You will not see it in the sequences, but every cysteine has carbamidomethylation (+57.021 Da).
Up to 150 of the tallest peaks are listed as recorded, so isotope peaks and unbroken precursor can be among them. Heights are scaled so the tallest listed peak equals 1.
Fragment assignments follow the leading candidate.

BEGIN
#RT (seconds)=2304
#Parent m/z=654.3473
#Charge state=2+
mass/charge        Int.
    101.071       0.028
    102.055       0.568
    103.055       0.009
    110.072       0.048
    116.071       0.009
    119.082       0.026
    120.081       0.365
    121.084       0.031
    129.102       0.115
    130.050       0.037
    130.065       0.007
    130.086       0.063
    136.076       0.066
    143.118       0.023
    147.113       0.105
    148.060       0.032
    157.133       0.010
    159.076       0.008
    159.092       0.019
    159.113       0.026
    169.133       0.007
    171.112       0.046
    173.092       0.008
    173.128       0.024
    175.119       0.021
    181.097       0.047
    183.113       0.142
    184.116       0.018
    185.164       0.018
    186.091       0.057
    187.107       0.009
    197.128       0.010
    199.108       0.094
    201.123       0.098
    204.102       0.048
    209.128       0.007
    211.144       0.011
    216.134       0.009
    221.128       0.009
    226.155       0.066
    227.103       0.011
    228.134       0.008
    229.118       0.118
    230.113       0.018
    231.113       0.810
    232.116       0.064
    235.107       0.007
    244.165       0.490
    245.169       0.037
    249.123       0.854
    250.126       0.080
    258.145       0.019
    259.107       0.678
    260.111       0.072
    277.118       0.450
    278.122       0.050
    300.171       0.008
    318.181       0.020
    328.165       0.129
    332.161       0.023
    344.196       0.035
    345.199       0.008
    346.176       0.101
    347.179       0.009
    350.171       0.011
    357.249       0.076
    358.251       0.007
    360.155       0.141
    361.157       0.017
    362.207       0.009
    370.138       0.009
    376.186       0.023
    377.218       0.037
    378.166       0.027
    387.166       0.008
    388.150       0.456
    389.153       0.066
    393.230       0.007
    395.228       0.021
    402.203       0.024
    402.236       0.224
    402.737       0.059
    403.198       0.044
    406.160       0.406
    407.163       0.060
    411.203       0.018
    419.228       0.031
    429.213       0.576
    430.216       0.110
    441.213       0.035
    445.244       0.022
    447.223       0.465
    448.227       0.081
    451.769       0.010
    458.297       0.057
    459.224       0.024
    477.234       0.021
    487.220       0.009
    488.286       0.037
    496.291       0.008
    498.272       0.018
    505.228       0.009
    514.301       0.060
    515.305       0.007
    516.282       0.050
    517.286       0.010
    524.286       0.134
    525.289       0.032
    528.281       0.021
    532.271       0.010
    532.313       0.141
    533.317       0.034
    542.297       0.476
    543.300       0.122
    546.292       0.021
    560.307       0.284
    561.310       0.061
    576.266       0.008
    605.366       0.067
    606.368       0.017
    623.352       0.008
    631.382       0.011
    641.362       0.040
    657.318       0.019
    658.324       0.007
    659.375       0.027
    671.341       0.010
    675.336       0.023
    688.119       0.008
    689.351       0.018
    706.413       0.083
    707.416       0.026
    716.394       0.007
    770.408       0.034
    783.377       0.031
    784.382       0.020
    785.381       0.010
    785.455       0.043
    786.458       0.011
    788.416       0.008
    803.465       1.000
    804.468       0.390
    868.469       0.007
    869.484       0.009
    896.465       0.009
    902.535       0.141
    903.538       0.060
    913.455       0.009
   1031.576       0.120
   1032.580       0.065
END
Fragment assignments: 147.11 y1 +K; 244.17 y2 +P; 357.25 y3 +I; 458.30 y4 +T; 605.37 y5 +F; 706.41 y6 +T; 803.47 y7 +P; 402.24 y7^2; 902.54 y8 +V; 451.77 y8^2; 1031.58 y9 +Q[Deamidated]; 277.12 b2 +EF; 406.16 b3 +Q[Deamidated]; 505.23 b4 +V; 129.10 y1-18; 130.09 y1-17; 226.16 y2-18; 785.46 y7-18; 393.23 y7-18^2; 259.11 b2-18; 388.15 b3-18; 487.22 b4-18; 102.06 a1; 249.12 a2; 378.17 a3; 477.23 a4; 169.13 internal-VP-28; 171.11 internal-PT-28; 181.10 internal-PT-18; 197.13 internal-VP; 199.11 internal-PT; 201.12 internal-Q[Deamidated]V-28; 211.14 internal-IP; 229.12 internal-Q[Deamidated]V; 328.17 internal-PTF-18; 332.16 internal-TFT-18; 344.20 internal-FTI-18; 346.18 internal-PTF; 350.17 internal-TFT; 362.21 internal-FTI; 376.19 internal-FQ[Deamidated]V; 445.24 internal-VPTF; 447.22 internal-PTFT; 560.31 internal-PTFTI; 120.08 F immonium; 121.08 F immonium 13C; 245.17 y2 13C; 250.13 a2 13C; 260.11 b2-18 13C; 278.12 b2 13C; 345.20 internal-FTI-18 13C; 347.18 internal-PTF 13C; 358.25 y3 13C; 389.15 b3-18 13C; 402.74 y7^2 13C; 407.16 b3 13C; 448.23 internal-PTFT 13C; 561.31 internal-PTFTI 13C; 606.37 y5 13C; 707.42 y6 13C; 786.46 y7-18 13C; 804.47 y7 13C; 903.54 y8 13C; 1032.58 y9 13C
Top candidate: EFQ[Deamidated]VPTFTIPK, confident, 99%
Modified residues: deamidation on Q3; Calculated monoisotopic mass: 1306.6809 Da; Error: -0.7 ppm; Matched intensity: 68%; Cleavages seen: 9 of 10; Source protein: Apolipoprotein B-100 (APOB, P04114); Residues: 1334-1344; Taxon: Homo sapiens; Neutral mass: 1306.680 Da; Order not fixed by the main ion series: E1-F2

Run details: In terms of species, the sample is from Homo sapiens. Conditions of this sample: material: blood plasma; clinical group: obesity; extract: undepleted plasma digest. The proteins underwent trypsin digestion. The method of fragmentation was HCD.